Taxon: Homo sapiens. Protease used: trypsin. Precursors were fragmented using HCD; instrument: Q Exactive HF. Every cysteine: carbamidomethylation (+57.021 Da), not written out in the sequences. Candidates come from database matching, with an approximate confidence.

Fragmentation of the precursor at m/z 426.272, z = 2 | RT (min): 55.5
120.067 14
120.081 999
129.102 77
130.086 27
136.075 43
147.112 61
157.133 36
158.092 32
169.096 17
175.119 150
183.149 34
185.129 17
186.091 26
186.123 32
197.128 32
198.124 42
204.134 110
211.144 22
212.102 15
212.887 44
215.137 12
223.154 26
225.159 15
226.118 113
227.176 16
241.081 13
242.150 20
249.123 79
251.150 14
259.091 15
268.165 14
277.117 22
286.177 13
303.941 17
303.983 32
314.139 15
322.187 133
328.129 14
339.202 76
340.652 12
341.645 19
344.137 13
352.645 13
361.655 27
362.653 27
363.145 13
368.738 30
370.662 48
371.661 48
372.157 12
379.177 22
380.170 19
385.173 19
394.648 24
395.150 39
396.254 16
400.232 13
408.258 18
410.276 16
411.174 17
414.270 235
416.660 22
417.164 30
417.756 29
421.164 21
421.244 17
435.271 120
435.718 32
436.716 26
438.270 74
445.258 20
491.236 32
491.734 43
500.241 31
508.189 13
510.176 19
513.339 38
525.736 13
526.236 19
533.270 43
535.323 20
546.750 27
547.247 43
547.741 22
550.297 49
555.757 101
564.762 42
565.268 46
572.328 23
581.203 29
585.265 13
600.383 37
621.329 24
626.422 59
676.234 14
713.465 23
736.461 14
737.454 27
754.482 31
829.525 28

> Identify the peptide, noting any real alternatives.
{"PQLVPIGK": "99%"}

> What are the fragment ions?
y1 (147.112) | y2 (204.134) | y4 (414.270) | y5 (513.339) | y6 (626.422) | y7 (754.482) | b2 (226.118) | b3 (339.202) | b4 (438.270) | b5 (535.323) | y1-H2O (129.102) | y1-NH3 (130.086) | y2-H2O (186.123) | y7-NH3 (737.454) | b4-NH3 (421.244) | a2 (198.124) | a4 (410.276) | prec-NH3++ (417.756) | internal PIG (268.165)